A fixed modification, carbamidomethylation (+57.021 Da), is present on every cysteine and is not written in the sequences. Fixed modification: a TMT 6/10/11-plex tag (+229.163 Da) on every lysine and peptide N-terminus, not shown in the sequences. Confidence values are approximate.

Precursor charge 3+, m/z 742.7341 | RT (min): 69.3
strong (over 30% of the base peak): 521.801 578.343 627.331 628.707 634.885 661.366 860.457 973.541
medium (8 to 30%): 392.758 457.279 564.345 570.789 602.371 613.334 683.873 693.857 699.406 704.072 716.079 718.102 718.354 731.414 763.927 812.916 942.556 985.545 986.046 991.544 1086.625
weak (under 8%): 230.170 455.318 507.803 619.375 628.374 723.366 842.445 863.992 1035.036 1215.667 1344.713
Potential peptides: {"KQS[+79.9663]EEIIEEKPE": 0.99}
Formula: C86[13C]12H164N18[15N]3O34P
Calculated mass: 2225.1801 Da
Organism: Plasmodium falciparum
Explained peaks: 602.371 y3, 731.414 y4, 860.457 y5, 973.541 y6, 1086.625 y7, 1215.667 y8, 1344.713 y9, 570.789 b5^2, 627.331 b6^2, 683.873 b7^2, 812.916 b9^2, 991.544 b10^2, 842.445 y5-18, 392.758 b3-98^2, 457.279 b4-98^2, 521.801 b5-98^2, 578.343 b6-98^2, 634.885 b7-98^2, 699.406 b8-98^2, 763.927 b9-98^2, 942.556 b10-98^2, 455.318 internal KP, 230.170 tag ion

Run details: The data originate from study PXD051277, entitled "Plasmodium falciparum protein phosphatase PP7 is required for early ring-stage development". This one is from Plasmodium falciparum 3D7. Conditions of this sample: strain: 3D7 DiCre PP7-HA:loxP; material: schizonts (saponin-lysed parasite pellet); medium: RPMI 1640 with Albumax II in human erythrocytes; extract: SMOAC phosphopeptide enrichment, basic reversed-phase fractionation; tmt channels: vehicle (DMSO) vs rapamycin-induced PP7 disruption, 5 each; fraction: fraction 4. Protease used: trypsin. Spectra were recorded on Orbitrap Eclipse using CID fragmentation.